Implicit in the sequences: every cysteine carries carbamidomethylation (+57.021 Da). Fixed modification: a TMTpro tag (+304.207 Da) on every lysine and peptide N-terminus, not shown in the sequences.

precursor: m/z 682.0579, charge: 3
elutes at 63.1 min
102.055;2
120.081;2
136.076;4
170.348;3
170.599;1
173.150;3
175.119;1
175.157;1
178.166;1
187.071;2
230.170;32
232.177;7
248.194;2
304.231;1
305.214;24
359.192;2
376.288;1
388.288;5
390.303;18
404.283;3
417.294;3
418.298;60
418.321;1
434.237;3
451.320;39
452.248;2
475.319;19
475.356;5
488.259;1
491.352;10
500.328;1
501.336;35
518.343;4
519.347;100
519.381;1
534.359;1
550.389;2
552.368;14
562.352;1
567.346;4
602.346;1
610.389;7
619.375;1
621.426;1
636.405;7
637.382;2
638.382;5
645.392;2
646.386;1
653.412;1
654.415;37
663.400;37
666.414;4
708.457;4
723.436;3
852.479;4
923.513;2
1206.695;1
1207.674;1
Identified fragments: y1 at 451.320, intact tag at 305.214, b3 at 666.414, b5 at 852.479, y4 at 708.457, imm(Y) at 136.076, b2 at 567.346, b1 at 404.283, b4 at 723.436, y2 at 550.389, b6 at 923.513, y3 at 621.426, a1 at 376.288
Rank 1: VYVGQ(+0.98)AQDGISAVK 0.90
Modifications: deamidation on Q5
Formula: C79[13C]14H152N18[15N]4O28
Calculated monoisotopic mass: 2043.1498 Da
Precursor mass error: +1.0 ppm
Explained intensity: 17%
Bonds covered: 10 of 13
Measured neutral mass: 2043.152 Da
Stretches of unproven order: Q7-I10

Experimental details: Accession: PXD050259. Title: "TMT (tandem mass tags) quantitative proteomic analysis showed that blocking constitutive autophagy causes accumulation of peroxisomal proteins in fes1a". Material from Arabidopsis thaliana was analysed. Recorded for this sample: material: seedlings; medium: MS solid medium. Enzyme used for proteolysis: trypsin. Acquired on Q Exactive HF with HCD.